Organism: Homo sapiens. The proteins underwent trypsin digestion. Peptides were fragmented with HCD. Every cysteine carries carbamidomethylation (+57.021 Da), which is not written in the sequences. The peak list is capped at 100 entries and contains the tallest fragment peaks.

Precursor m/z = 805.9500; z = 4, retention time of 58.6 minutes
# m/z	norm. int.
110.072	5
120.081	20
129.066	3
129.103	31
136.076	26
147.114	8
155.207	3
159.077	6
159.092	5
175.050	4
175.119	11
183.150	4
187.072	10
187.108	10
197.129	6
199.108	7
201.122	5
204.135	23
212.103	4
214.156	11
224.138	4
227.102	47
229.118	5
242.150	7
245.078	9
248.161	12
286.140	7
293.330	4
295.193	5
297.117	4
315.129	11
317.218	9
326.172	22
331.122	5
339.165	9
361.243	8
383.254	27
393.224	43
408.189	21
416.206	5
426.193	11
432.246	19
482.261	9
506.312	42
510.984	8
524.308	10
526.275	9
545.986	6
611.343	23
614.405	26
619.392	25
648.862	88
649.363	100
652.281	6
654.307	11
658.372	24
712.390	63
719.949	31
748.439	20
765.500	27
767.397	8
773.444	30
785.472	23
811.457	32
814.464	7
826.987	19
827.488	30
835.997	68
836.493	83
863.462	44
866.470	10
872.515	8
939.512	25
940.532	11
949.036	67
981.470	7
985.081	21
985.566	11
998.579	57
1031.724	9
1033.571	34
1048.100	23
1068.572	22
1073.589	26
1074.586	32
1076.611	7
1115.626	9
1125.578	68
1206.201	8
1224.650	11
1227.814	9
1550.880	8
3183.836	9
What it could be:
  KVVGKFSIRLVPNMTPEVVGEQVTSYLTK at M+1 (confidence 90%)
PTMs: none | Share of listed intensity explained: 47% | Bond coverage: 16 of 28 | From protein: Cytosolic non-specific dipeptidase (CNDP2, Q96KP4) | Residues: 335-363 | Organism: Homo sapiens | Precursor neutral mass: 3219.771 Da (M+1 peak) | Residues the ladder does not order: K1-V11, P12-N13, P16-E17
Fragment assignments: 147.114 [y1+ +K], 248.161 [y2+ +T], 361.243 [y3+ +L], 524.308 [y4+ +Y], 611.343 [y5+ +S], 712.390 [y6+ +T], 811.457 [y7+ +V], 939.512 [y8+ +Q], 1068.572 [y9+ +E], 1125.578 [y10+ +G], 1224.650 [y11+ +V], 1227.814 [b11+], 614.405 [b11++], 719.949 [b13++ +PN], 785.472 [b14++ +M], 835.997 [b15++ +T], 949.036 [b17++ +PE], 998.579 [b18++ +V], 1048.100 [b19++ +V], 1076.611 [b20++ +G], 129.103 [y1-H2O+], 526.275 [y9-NH3++], 826.987 [b15-H2O++], 827.488 [b15-NH3++], 940.532 [b17-NH3++], 286.140 [internal VGE], 315.129 [internal GEQ], 326.172 [internal PEV], 482.261 [internal PEVVG], 120.081 [imm F], 136.076 [imm Y], 836.493 [b15++ iso1]